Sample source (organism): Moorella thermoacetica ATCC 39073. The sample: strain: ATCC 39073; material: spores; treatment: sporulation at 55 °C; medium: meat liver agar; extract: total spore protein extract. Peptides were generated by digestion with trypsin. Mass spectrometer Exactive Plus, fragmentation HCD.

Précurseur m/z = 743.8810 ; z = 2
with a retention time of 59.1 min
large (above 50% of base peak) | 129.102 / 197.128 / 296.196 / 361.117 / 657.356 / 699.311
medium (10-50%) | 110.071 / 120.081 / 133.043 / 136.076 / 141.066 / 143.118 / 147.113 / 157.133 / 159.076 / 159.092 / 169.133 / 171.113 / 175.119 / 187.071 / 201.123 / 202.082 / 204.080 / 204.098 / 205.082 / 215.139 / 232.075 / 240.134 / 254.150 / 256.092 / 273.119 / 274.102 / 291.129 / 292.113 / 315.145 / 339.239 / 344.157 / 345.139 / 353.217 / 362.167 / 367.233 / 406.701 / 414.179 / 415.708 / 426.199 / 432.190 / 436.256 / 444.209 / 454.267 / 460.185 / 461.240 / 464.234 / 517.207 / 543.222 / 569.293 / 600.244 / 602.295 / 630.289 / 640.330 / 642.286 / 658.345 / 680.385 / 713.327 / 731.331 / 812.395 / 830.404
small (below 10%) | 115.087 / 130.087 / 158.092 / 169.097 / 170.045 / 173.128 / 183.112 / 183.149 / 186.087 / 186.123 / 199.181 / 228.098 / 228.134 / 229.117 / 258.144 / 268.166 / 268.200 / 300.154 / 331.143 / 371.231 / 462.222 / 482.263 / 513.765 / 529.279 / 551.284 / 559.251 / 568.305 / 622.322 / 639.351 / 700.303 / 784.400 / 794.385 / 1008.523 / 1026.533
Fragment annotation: a1 133.043, y2-H2O 186.087, y2-NH3 187.071, a2 204.080, y2 204.098, b2 232.075, int. VAS-H2O 240.134, int. VAS 258.144, y3-H2O 273.119, y3-NH3 274.102, y3 291.129, int. VPV 296.196, int. AEV 300.154, y4-H2O 344.157, y4-NH3 345.139, b3 361.117, y4 362.167, int. PVVA 367.233, int. VGIT 371.231, a4 432.190, y5-NH3 444.209, int. PVVAS 454.267, b4 460.185, y5 461.240, b5 517.207, int. PVVASN 568.305, a6 602.295, b6 630.289, y7-H2O 639.351, y7-NH3 640.330, y7 657.356, b7-H2O 713.327, b7 731.331, b8-H2O 812.395, b8 830.404, b10-H2O 1008.523, b10 1026.533
Best match: C[Carbamidomethyl]AEVGITVPVVASNA
Match probability: 99%
Also possible: none close
PTMs: carbamidomethylation on C1; Elemental formula: C63H107N17O22S; Calculated monoisotopic mass: 1485.7497 Da; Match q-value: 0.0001; Source protein: Oxalate oxidoreductase subunit beta (Moth_1591, Q2RI42); Organism: Moorella thermoacetica; Neutral mass: 1485.747 Da; Stretches of unproven order: C1-A2, P9-V10, N14-A15